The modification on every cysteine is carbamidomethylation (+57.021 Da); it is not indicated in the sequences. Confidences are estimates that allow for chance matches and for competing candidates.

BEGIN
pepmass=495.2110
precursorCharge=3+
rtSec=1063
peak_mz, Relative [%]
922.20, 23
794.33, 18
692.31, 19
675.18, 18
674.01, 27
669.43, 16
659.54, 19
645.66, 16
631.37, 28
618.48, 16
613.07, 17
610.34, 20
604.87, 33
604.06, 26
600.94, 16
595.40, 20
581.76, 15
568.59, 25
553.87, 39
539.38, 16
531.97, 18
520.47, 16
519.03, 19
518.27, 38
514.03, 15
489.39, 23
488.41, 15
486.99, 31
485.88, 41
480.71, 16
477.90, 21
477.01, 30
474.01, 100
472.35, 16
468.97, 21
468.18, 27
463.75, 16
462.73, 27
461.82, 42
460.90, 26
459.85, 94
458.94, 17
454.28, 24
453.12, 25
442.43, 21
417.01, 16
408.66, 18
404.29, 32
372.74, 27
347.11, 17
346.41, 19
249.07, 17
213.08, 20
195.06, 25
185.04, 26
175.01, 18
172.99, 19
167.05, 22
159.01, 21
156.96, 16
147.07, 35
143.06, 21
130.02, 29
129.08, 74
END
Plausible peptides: {"M[+15.9949]ETALDDCNRDK": "very strong"}
Modified residues: oxidation on M1; Error: +2.2 ppm; Bond coverage: 7 of 11; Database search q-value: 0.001; Protein: Uncharacterized protein (A0A913WWE5); Measured neutral mass: 1482.611 Da
What each peak is: {"y1-H2O": 129.08, "y7++": 461.82, "y9++": 553.87, "y8++": 518.27, "y1": 147.07, "y6++": 404.29, "b8++": 477.01, "precursor-H2O+++": 489.39, "y7": 922.20, "y5": 692.31, "a2": 249.07}

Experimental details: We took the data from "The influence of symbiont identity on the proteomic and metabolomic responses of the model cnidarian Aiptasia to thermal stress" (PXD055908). The sample was obtained from Exaiptasia diaphana. Digestion: trypsin. Spectra from Orbitrap Fusion Lumos, fragmentation method HCD. Expect fragment mass errors of up to 0.5 m/z.